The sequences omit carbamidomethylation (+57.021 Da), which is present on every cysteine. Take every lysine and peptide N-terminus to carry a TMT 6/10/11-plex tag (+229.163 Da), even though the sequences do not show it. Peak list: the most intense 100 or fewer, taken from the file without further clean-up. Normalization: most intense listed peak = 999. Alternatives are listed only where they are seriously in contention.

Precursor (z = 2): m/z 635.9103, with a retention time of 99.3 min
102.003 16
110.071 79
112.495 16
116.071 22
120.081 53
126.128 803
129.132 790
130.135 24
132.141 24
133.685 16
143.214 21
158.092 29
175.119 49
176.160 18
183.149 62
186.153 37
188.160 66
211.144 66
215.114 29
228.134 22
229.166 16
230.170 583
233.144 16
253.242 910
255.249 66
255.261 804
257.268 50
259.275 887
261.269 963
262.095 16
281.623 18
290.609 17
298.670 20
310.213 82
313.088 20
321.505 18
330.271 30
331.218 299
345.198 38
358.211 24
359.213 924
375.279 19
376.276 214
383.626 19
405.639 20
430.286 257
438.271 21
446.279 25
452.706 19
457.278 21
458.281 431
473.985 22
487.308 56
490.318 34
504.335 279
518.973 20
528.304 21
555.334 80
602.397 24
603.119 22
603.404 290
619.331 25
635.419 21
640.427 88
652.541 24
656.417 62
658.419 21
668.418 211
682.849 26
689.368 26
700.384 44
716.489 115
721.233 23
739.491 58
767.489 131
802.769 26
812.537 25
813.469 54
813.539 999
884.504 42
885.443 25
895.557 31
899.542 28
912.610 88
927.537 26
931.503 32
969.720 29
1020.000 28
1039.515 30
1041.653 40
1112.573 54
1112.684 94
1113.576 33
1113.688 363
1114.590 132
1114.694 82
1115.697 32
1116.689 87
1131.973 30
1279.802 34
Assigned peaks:
y1 +K: 376.276
y2 +Q: 504.335
y3 +V: 603.404
y4 +I: 716.489
y5 +P: 813.539
y6 +V: 912.610
b1 +E: 359.213
b2 +V: 458.281
b3 +P: 555.334
b4 +I: 668.418
b5 +V: 767.489
y2-NH3: 487.308
a1: 331.218
a2: 430.286
a4: 640.427
a5: 739.491
internal VPI: 310.213
internal PIVQ: 438.271
whole tag: 230.170
reporter ion: 126.128
reporter ion: 129.132
reporter ion: 130.135
Match: EVPIVQK
ID confidence: 0.99
Other candidates: n/a
Modifications: only the fixed ones
Monoisotopic mass: 1269.8062 Da
Precursor error: -0.1 ppm
Explained intensity: 51%
Bonds covered: 6 of 6
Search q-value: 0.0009
Protein: A-kinase anchor protein 2 C-terminal domain-containing protein (MGAL_10B064131, A0A8B6H5M6)
Taxon: Mytilus galloprovincialis
Neutral mass: 1269.806 Da
Residues the ladder does not order: none

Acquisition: Organism of origin: Mytilus galloprovincialis. Conditions of this sample: run type: fraction series; material: gills; mixed conditions: control, solvent control (acetone) and TDCPP 10 µg/L at 7 and 28 days; extract: high pH reversed-phase peptide fraction; fraction: fraction 5. The protein sample was treated with trypsin for digestion. Measurements were performed with LTQ Orbitrap Elite as the instrument.